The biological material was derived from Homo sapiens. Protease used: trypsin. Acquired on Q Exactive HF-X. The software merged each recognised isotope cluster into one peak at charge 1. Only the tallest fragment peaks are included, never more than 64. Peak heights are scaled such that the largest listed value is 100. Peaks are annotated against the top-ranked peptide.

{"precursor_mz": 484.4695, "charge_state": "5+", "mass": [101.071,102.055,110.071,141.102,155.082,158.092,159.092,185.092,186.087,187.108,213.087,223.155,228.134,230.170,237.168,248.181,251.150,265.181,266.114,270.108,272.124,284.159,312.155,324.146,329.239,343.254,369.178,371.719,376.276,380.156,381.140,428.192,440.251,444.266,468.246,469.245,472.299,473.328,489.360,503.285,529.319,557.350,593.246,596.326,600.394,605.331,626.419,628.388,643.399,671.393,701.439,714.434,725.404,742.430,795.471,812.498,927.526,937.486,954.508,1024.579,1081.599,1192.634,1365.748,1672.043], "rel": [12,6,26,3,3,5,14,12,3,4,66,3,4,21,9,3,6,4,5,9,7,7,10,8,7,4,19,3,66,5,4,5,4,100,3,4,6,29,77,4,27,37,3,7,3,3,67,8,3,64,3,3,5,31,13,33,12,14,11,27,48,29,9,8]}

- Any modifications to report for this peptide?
  Yes, this peptide carries a TMT 6/10/11-plex tag on the N-terminus and a TMT 6/10/11-plex tag on K18.

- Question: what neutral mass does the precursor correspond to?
  It comes to 2417.311 Da, via (m/z − 1.00728) × 5.

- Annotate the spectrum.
  immonium Q at 101.071, immonium H at 110.071, int(GP) at 155.082, int(NA-CO) at 158.092, immonium W at 159.092, int(PD-CO) at 185.092, int(NA) at 186.087, int(PD) at 213.087, int(HL-CO) at 223.155, int(IN) at 228.134, cleaved tag at 230.170, int(HL) at 251.150, int(GPD) at 270.108, int(DVG) at 272.124, int(PDV) at 312.155, int(WH) at 324.146, b1 at 329.239, int(PDVG) at 369.178, y1 at 376.276, b2 at 444.266, int(PDVGV) at 468.246, y2 at 489.360, b3 at 557.350, y8-H2O++ at 596.326, y8++ at 605.331, y3 at 626.419, a4 at 643.399, b4 at 671.393, a5 at 714.434, b5-NH3 at 725.404, b5 at 742.430, y4-NH3 at 795.471, y4 at 812.498, y5 at 927.526, b7-NH3 at 937.486, b7 at 954.508, y6 at 1024.579, y7 at 1081.599, b10-NH3 at 1192.634, y10 at 1365.748

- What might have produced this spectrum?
  [TMT6plex]-VDINAPDVGVQGPDWHLK[TMT6plex]
Chance of being right: 99%
Alternative assignments: none found

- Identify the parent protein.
  Neuroblast differentiation-associated protein AHNAK (AHNAK, Q09666), residues 2620 to 2637.

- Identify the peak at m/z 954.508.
  The peak at m/z 954.508 is the ion b7, which here means the first 7 residues (VDINAPD), charge 1+.

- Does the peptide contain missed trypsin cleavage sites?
  The peptide contains none.

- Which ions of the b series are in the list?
  b1, b2, b3, b4, b5 and b7.